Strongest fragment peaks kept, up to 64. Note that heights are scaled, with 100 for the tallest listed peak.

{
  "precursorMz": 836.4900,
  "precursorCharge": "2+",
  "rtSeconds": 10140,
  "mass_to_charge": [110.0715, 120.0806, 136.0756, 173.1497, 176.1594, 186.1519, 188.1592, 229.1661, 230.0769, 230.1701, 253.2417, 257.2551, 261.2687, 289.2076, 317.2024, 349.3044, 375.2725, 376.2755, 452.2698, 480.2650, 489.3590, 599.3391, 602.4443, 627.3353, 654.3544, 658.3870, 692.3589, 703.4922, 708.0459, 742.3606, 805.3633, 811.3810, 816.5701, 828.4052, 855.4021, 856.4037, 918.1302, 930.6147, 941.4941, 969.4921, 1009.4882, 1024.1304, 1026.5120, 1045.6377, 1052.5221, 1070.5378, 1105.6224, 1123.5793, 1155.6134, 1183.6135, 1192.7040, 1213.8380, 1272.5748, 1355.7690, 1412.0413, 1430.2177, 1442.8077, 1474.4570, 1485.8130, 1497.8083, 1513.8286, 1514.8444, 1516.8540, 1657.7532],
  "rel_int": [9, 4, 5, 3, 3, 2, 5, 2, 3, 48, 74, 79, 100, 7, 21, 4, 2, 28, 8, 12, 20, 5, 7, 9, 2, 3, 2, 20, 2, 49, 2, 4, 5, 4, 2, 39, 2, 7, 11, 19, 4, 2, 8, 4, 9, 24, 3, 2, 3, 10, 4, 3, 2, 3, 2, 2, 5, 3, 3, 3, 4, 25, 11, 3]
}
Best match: [+229.1629]-SYFDNITILK[+229.1629]
Assignment confidence: 99%
PTMs: a TMT 6/10/11-plex tag on the N-terminus and a TMT 6/10/11-plex tag on K10 | Formula: C73[13C]8H128N14[15N]2O21 | Theoretical neutral mass: 1670.9649 Da | Precursor error: +0.3 ppm | Explained intensity: 49% | Cleavages seen: 9 of 9 | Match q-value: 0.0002 | Protein: Actin-modulator (MGAL_10B002664, A0A8B6D0L8) | Residues: 140-149 | Protein's organism: Mytilus galloprovincialis | Measured neutral mass: 1670.965 Da
Fragment assignments:
742.3606  b4
230.1701  whole tag
856.4037  b5
376.2755  y1
1070.5378  b7
317.2024  b1
703.4922  y4
489.3590  y2
969.4921  b6
480.2650  b2
941.4941  a6
1183.6135  b8
627.3353  b3
1052.5221  b7-H2O
452.2698  a2
289.2076  a1
602.4443  y3
930.6147  y6
136.0756  immonium Y
599.3391  a3
816.5701  y5
1045.6377  y7
828.4052  a5
120.0806  immonium F
1192.7040  y8
230.0769  internal-DN
1355.7690  y9

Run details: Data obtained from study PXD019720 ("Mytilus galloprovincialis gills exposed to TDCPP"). Taxon: Mytilus galloprovincialis. Conditions of this sample: run type: fraction series; material: gills; mixed conditions: control, solvent control (acetone) and TDCPP 10 µg/L at 7 and 28 days; extract: high pH reversed-phase peptide fraction; fraction: fraction 7. Proteins were subjected to digestion with trypsin. Source instrument: LTQ Orbitrap Elite.